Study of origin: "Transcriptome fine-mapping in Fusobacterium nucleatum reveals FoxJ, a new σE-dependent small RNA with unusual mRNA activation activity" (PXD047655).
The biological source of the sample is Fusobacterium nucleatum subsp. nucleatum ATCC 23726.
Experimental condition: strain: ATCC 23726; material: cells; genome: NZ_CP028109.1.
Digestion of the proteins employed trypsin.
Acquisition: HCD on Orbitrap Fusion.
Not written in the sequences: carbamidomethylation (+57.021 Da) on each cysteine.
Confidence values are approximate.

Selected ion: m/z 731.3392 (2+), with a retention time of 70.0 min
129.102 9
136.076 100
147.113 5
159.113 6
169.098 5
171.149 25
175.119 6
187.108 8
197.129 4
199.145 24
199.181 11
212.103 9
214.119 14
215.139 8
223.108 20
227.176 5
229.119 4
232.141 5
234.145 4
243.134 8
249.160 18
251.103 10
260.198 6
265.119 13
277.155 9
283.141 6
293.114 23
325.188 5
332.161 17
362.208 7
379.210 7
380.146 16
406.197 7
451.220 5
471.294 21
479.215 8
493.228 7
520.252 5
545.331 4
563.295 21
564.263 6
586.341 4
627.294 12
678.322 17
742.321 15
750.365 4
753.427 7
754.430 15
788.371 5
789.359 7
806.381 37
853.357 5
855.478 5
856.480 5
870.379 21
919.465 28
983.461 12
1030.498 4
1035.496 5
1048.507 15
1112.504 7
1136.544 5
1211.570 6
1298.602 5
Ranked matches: {"VSYEIQDTM[Oxidation]FGR": "99%"}
Molecular formula: C63H96N16O22S | Calculated mass: 1460.6606 Da | Error: +2.2 ppm | Protein match: DNA-directed RNA polymerase subunit alpha (rpoA, Q8RE44) | Residues: 178-189 | Organism: Fusobacterium nucleatum | Order not shown by the fragments: V1-S2, T8-M9
Explained peaks:
- 175.119: y1
- 232.141: y2
- 379.210: y3
- 627.294: y5
- 742.321: y6
- 870.379: y7
- 983.461: y8
- 1112.504: y9
- 187.108: b2
- 479.215: b4
- 563.295: y5-64
- 678.322: y6-64
- 806.381: y7-64
- 853.357: y7-17
- 919.465: y8-64
- 1048.507: y9-64
- 1211.570: y10-64
- 1298.602: y11-64
- 169.098: b2-18
- 332.161: b3-18
- 159.113: a2
- 451.220: a4
- 380.146: int SYE
- 136.076: imm(Y)
Looks chimeric with: VNLTGDLSVASGDSK (2+, m/z 731.87): y1 147.113, b2 214.119, y2 234.145, y4 406.197, y5 493.228, y6 564.263, y8 750.365, y11 1035.496, y12 1136.544